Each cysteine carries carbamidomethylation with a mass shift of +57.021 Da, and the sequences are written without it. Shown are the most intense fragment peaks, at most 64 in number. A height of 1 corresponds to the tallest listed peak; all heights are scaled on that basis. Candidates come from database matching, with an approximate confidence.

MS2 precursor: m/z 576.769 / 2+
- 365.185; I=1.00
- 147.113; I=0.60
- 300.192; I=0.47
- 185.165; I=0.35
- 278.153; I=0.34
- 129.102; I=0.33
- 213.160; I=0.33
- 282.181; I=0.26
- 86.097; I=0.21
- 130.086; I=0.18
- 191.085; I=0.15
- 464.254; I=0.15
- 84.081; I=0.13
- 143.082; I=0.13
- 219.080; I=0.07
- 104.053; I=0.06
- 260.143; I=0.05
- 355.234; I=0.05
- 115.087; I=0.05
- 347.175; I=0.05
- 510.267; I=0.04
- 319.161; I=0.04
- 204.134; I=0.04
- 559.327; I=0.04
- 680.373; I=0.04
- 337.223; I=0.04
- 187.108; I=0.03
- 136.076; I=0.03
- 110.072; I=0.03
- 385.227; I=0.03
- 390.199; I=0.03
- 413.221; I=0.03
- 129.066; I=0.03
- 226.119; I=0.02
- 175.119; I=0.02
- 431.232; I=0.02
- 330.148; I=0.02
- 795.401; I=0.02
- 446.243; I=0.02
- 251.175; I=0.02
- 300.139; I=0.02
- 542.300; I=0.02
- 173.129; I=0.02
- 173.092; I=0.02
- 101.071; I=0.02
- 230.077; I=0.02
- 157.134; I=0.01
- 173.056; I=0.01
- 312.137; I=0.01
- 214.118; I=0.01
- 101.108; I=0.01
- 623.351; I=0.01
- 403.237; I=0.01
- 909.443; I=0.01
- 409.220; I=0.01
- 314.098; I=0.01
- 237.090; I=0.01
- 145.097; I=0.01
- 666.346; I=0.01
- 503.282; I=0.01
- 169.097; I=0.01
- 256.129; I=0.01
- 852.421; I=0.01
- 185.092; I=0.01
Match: AGDGGN[+0.9840]GITAYR
Match confidence: probable
Not ruled out: none found
Modified residues: deamidation on N6
Cleavages seen: 9 of 11
Taxon: Staphylococcus aureus
Measured neutral mass: 1151.523 Da
Order taken from the database: A1-G2, A10-Y11
Labelled peaks:
immonium L/I	86.097
a2	101.071
b2	129.066
immonium Y	136.076
y1	175.119
y3	409.220
y4	510.267
y5	623.351
y6	680.373
y7	795.401
y8	852.421
y9	909.443

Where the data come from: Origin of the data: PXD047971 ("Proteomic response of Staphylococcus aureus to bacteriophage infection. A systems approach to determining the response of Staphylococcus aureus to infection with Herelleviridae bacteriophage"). The biological material was derived from Staphylococcus aureus. Sample details: strain: SA191REV (sequence type 239); material: cells; medium: LB. Cleavage enzyme: trypsin. Measurements were performed with Q Exactive HF as the instrument.